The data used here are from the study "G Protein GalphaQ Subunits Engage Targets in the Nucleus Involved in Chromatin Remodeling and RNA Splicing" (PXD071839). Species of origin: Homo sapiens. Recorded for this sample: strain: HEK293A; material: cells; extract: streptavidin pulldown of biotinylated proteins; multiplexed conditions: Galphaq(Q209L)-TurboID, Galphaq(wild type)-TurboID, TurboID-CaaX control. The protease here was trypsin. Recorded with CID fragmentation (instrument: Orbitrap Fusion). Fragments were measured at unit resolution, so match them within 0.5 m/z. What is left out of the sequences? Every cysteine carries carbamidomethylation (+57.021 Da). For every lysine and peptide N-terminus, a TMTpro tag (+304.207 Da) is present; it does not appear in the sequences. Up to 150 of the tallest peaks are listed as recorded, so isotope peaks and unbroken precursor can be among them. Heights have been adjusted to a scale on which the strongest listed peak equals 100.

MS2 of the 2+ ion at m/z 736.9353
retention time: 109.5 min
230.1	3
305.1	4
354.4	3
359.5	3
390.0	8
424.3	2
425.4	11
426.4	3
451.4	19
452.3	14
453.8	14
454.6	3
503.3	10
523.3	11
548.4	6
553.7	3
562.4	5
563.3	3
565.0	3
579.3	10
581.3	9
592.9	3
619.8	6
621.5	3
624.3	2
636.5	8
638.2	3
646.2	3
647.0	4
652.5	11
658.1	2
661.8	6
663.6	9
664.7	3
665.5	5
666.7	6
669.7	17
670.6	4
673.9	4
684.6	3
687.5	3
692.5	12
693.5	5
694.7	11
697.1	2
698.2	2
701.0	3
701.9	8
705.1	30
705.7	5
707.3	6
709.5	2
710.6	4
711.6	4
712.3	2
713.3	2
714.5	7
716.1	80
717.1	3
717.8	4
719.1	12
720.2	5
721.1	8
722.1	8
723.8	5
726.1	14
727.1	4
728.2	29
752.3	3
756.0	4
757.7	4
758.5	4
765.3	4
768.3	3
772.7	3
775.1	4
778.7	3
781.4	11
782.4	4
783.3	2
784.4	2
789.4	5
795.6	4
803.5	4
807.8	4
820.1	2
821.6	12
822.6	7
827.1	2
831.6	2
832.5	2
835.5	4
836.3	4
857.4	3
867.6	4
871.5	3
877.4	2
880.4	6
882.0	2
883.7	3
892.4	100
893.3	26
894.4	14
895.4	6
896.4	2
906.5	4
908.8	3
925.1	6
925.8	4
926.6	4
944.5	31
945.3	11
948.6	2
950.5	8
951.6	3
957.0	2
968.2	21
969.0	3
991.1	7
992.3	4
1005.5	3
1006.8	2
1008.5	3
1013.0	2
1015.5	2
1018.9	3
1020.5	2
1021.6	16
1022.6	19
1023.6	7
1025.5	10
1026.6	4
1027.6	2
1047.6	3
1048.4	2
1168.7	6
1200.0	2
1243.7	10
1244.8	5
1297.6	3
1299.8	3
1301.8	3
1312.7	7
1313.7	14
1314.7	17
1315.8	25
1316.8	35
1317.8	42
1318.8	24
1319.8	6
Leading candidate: FAEELQK
Reliability: 90%
Other possibilities: none close
Modified residues: only the fixed ones
Molecular formula: C55[13C]14H111N11[15N]4O19
Cleavages seen: 6 of 6
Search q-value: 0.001
Observed mass: 1471.856 Da
Identified fragments: 424.3 is a1; 451.4 is y1; 452.3 is b1; 523.3 is b2; 562.4 is y2-NH3; 579.3 is y2; 652.5 is b3; 692.5 is y3; 693.5 is y3 M+1; 728.2 is precursor-H2O++; 781.4 is b4; 782.4 is b4 M+1; 803.5 is y4-H2O; 821.6 is y4; 822.6 is y4 M+1; 950.5 is y5; 951.6 is y5 M+1; 1021.6 is y6; 1022.6 is b6; 1023.6 is b6 M+1